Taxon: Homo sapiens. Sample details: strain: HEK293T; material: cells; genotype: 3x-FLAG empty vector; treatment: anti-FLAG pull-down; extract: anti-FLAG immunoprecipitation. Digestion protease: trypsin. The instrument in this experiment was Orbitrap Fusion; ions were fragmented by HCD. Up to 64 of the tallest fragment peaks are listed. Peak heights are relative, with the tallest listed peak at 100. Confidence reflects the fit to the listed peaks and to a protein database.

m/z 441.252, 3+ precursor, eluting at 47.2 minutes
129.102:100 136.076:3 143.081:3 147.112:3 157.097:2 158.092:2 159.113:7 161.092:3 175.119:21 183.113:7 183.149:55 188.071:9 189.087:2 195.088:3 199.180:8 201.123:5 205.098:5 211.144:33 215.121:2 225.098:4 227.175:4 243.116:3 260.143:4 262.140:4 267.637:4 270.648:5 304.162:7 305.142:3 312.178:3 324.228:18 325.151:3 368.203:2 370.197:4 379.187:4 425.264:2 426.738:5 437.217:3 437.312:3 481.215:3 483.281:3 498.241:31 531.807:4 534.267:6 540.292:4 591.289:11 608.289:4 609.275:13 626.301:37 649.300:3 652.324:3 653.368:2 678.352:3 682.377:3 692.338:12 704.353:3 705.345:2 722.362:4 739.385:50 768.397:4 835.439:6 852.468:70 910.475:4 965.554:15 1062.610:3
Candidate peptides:
#1 MKPILLQGHER [99%]
Mods: none; Formula: C58H100N18O15S; Theoretical neutral mass: 1320.7336 Da; Matched intensity: 63%; Bonds covered: 8 of 10; Stretches of unproven order: M1-K2, G8-H9
Fragment matches: 175.119 is y1 +R; 304.162 is y2 +E; 498.241 is y4 +GH; 626.301 is y5 +Q; 739.385 is y6 +L; 370.197 is y6(2+); 852.468 is y7 +L; 426.738 is y7(2+); 965.554 is y8 +I; 483.281 is y8(2+); 1062.610 is y9 +P; 531.807 is y9(2+); 260.143 is b2 +MK; 158.092 is y1-17; 481.215 is y4-17; 608.289 is y5-18; 609.275 is y5-17; 305.142 is y5-17(2+); 722.362 is y6-17; 835.439 is y7-17; 243.116 is b2-17; 183.149 is int PI-28; 195.088 is int GH; 199.180 is int IL-28; 211.144 is int PI; 227.175 is int IL; 324.228 is int PIL; 437.312 is int PILL